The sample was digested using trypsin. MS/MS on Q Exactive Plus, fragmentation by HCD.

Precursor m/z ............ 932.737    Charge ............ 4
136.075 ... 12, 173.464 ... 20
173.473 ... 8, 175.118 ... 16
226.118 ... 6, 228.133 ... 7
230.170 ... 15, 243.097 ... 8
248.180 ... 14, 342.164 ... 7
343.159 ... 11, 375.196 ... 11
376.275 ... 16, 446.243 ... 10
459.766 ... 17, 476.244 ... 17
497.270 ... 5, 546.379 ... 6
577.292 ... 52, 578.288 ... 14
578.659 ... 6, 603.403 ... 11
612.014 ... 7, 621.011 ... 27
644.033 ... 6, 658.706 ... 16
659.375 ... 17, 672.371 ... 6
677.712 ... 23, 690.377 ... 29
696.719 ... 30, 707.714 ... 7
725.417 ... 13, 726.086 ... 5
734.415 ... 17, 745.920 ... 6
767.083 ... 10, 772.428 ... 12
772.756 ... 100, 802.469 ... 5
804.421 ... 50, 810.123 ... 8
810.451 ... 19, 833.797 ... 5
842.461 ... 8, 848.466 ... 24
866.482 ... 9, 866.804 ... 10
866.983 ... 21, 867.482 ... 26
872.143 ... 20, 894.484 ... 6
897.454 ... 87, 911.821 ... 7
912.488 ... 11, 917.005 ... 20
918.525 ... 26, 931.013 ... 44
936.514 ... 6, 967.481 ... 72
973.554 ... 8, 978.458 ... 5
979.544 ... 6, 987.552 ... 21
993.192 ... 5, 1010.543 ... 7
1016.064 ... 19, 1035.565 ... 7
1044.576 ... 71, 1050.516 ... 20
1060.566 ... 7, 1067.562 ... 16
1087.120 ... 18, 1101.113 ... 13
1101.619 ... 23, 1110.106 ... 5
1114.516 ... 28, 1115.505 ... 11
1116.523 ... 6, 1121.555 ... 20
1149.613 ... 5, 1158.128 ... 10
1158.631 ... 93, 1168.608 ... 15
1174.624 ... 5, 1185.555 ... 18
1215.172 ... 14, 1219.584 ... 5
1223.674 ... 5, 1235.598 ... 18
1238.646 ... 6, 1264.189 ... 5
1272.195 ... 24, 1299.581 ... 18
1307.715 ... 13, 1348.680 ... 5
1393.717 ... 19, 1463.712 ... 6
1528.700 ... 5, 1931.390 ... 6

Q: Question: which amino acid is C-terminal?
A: Arginine, symbol R.

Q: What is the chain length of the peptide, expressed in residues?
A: The peptide is 29 residues long.

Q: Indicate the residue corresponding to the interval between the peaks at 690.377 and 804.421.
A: Delta = 114.044; match: asparagine (N) (residue mass 114.043).

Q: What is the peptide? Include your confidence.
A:
  [TMT6plex]-TDK[TMT6plex]DGRPVYIEQLGGIDLNAM[Oxidation]YNITTAER [high]

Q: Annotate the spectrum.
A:
mz,ion
772.756,b17+++
1158.631,b17++
967.481,y8
1044.576,b15++
577.292,y5
804.421,y7
931.013,b12++
696.719,b15+++
690.377,y6
1114.516,y9
621.011,b12+++
867.482,b11++ 13C
918.525,b4
848.466,b19+++
1272.195,b19++
677.712,b14+++
1101.619,b16++ 13C
866.983,b11++
987.552,b13++
1050.516,y9-CH4SO
1121.555,y10-CH4SO
872.143,b20+++
1016.064,b14++
810.451,b18+++
1235.598,y11-CH4SO
1185.555,y10
476.244,y4
459.766,b4++
734.415,b16+++
175.118,y1
658.706,b13+++
230.170,cleaved tag
1215.172,b18++
1307.715,b20++
1101.113,b16++
136.075,immonium Y
375.196,y3
343.159,int. DLN
446.243,b2
1035.565,b15-H2O++
228.133,int. LN
745.920,b9++
1463.712,y13-CH4SO
672.371,y6-H2O
1348.680,y12-CH4SO
802.469,b10++

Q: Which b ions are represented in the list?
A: b2, b4, b9, b10, b11, b12, b13, b14, b15, b16, b17, b18, b19 and b20.